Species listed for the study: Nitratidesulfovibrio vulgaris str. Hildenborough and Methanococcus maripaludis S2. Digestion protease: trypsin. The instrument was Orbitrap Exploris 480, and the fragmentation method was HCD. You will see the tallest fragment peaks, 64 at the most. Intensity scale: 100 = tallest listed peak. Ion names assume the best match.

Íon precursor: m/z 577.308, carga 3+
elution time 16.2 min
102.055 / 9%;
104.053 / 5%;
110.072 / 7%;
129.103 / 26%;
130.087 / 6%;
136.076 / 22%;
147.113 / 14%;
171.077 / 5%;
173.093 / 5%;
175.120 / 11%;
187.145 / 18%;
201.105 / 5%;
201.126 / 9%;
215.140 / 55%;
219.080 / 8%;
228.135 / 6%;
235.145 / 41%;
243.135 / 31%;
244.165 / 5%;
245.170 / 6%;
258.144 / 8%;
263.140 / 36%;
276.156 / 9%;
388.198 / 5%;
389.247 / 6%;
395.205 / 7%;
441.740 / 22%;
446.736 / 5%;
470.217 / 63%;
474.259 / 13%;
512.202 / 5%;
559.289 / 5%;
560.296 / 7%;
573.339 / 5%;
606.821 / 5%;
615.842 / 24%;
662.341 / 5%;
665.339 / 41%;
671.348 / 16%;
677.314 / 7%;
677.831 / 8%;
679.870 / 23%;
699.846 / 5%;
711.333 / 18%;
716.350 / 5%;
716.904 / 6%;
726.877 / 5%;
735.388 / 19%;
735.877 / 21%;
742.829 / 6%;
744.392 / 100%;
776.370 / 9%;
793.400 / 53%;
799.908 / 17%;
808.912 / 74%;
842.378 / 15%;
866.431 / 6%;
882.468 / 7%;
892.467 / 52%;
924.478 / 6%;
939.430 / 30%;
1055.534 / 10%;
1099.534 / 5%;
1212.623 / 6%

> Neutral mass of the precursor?
In daltons, 1728.902, from (m/z − 1.00728) × 3.

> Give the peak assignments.
147.113 = y(1)+ +K, 276.156 = y(2)+ +E, 615.842 = y(10)++, 679.870 = y(11)++ +Q, 744.392 = y(12)++ +E, 808.912 = y(13)++ +E, 243.135 = b(2)+ +LE, 129.103 = y(1)-H2O+, 130.087 = y(1)-NH3+, 258.144 = y(2)-H2O+, 735.388 = y(12)-H2O++, 735.877 = y(12)-NH3++, 799.908 = y(13)-H2O++, 215.140 = a(2)+, 102.055 = immonium E

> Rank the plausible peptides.
#1 LEEQGERLEEKLEK | almost certain
Probably mixed in: VYVQGNVGYR (2+), giving 175.120 = y(1)+, 263.140 = b(2)+, 395.205 = y(3)+, 665.339 = y(6)+, 793.400 = y(7)+, 892.467 = y(8)+, 1055.534 = y(9)+